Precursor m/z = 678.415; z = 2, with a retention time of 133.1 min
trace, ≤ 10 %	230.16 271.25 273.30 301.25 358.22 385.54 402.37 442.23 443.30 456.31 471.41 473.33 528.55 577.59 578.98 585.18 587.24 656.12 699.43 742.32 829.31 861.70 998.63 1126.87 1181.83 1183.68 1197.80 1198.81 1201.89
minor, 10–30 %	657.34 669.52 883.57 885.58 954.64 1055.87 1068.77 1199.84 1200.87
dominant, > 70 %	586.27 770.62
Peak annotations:
402.37,y3
473.33,y4
699.43,y6
770.62,y7
885.58,y8
998.63,y9
1055.87,y10
528.55,y10(2+)
301.25,b1
358.22,b2
471.41,b3
657.34,b5
883.57,b7
954.64,b8
1068.77,b9
1181.83,b10
271.25,y2-NH3
456.31,y4-NH3
273.30,a1
586.27,y5 or b4
669.52,precursor-H2O(2+)
Match: (tmt)-AGLDALLANIR
Reliability: very high
Other possibilities: none
PTMs: a TMT 6/10/11-plex tag on the N-terminus; Chemical formula: C57[13C]4H107N16[15N]O17; Backbone bonds with an ion: 9 of 10; Protein match: proline--tRNA ligase (PAPYR_8004, A0ABQ8UBN1); Position in protein: 470-480; Protein's organism: Paratrimastix pyriformis

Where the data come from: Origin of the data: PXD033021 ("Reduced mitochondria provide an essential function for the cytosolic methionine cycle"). Organism(s): Paratrimastix pyriformis. Sample details: material: cells; tmt channels: differential centrifugation subcellular fractions (LOPIT). Digestion: trypsin. Precursors were fragmented using CID; instrument: Orbitrap Fusion. Expect fragment mass errors of up to 0.5 m/z.